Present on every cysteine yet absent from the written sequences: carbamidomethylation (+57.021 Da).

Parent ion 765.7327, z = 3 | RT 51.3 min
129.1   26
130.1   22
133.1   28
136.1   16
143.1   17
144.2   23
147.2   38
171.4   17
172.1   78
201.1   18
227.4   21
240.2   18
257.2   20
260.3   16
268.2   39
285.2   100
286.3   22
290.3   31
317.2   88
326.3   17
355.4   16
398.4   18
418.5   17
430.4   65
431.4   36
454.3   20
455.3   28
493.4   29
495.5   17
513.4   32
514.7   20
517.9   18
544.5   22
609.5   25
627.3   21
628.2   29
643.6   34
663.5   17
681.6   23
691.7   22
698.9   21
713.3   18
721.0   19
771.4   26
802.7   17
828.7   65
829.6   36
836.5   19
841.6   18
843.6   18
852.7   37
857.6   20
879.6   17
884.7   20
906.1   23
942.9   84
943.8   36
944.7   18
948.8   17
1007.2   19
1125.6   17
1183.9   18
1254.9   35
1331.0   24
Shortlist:
  NGLLTEHSICEVNGQNVIGLK, 99%
Mods: only the fixed ones | Formula: C97H163N29O33S | Monoisotopic mass: 2294.1689 Da | Precursor error: +3.2 ppm | Bonds covered: 14 of 20 | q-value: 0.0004 | Protein: Syndecan binding protein (SDCBP, A0A8D1PT18) | Position in protein: 293-313 | Organism: Sus scrofa | Residues the ladder does not order: N1-G2, T5-S8, I9-C10, N16-V17
Ion assignments: 147.2 = y1; 260.3 = y2; 317.2 = y3; 430.4 = y4; 643.6 = y6; 771.4 = y7; 828.7 = y8; 942.9 = y9; 172.1 = b2; 285.2 = b3; 398.4 = b4; 852.7 = b8; 1125.6 = b10; 1254.9 = b11; 129.1 = y1-H2O; 268.2 = b3-NH3; 144.2 = a2; 257.2 = a3; 628.2 = b11^2+ or b6; 829.6 = y8 iso1; 943.8 = y9 iso1

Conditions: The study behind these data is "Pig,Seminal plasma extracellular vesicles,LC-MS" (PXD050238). Organism of origin: Sus scrofa domesticus. The sample: strain: Yorkshire; material: seminal plasma extracellular vesicles; extract: ultracentrifugation-isolated vesicles, urea lysis, FASP trypsin digest. Protein cleavage by trypsin. The instrument in this experiment was Orbitrap Fusion; ions were fragmented by HCD. Expect fragment mass errors of up to 0.5 m/z.